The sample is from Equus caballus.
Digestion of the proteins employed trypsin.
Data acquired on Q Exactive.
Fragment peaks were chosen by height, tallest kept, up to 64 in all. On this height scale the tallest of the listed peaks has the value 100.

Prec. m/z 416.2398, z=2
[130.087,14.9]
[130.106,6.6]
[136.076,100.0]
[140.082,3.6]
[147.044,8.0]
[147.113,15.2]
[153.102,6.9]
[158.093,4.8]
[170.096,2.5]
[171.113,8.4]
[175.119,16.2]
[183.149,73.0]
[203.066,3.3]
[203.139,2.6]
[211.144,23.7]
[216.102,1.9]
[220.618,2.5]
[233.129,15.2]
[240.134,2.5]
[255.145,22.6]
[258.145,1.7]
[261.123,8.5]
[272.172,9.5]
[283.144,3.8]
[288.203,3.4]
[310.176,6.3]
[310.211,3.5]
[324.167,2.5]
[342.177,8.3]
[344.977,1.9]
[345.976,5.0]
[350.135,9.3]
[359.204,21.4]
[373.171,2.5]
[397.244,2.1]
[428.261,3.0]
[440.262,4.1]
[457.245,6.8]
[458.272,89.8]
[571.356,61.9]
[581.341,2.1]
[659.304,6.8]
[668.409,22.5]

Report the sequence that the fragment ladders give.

The 2+ precursor ion, m/z 416.2398, has neutral mass 830.465 Da.

y ions in order from the C-terminus, measured from water plus a proton (19.018):
y1 175.119: +156.101 = R
y2 272.172: +97.053 = P
y3 359.204: +87.032 = S
y4 458.272: +99.068 = V
y5 571.356: +113.084 = L/I
y6 668.409: +97.053 = P
Final y -> MH+: 163.06 = Y

For the matched peptide, YPIVSPR, the calculated mass is 830.465 Da. The mass differences alone cannot distinguish L from I.

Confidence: 99%
Peak assignments: {"Y immonium": 136.076, "y1-NH3": 158.093, "y1": 175.119, "PI-CO internal": 183.149, "PI internal": 211.144, "a2": 233.129, "y2-NH3": 255.145, "b2": 261.123, "y2": 272.172, "PIV internal": 310.211, "y3-NH3": 342.177, "y3": 359.204, "PIVS internal": 397.244, "y4-H2O": 440.262, "y4": 458.272, "y5": 571.356, "y6": 668.409}